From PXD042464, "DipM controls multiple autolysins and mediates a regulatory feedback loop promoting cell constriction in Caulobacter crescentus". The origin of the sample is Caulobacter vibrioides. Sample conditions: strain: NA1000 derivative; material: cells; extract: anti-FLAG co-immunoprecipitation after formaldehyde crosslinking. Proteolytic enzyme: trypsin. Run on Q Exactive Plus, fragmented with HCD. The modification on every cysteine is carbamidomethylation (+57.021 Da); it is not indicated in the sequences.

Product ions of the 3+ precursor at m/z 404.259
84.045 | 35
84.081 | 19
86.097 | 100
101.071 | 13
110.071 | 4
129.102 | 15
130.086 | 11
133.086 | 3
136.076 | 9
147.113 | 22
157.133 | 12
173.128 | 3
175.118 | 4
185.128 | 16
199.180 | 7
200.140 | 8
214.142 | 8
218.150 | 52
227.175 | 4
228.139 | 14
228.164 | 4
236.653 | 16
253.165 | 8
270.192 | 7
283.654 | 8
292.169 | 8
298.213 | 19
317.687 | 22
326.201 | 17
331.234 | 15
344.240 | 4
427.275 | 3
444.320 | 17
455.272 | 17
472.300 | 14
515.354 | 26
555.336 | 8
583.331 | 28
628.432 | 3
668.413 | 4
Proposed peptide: LRGQQLALIAK (0.99)
PTMs: none
Matched intensity: 82%
Cleavages seen: 8 of 10
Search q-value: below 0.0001
Protein match: Parvulin-like PPIase (CCNA_01759, A0A0H3C8Y4)
Position in protein: 424-434
Taxon: Caulobacter vibrioides
Neutral mass: 1209.755 Da
Marked peaks:
immonium Q-NH3 84.045
immonium K-NH3 84.081
immonium L/I 86.097
immonium Q 101.071
y1-H2O 129.102
y1-NH3 130.086
y1 147.113
internal-LA-CO 157.133
internal-LA 185.128
internal-LI-CO 199.180
y2-H2O 200.140
y2 218.150
internal-LI 227.175
b4^2 228.139
b2-NH3 253.165
b2 270.192
b5-NH3^2 283.654
b5^2 292.169
internal-LAL 298.213
y3 331.234
a4 427.275
y4 444.320
b4 455.272
y5 515.354
a5 555.336
b5 583.331
y6 628.432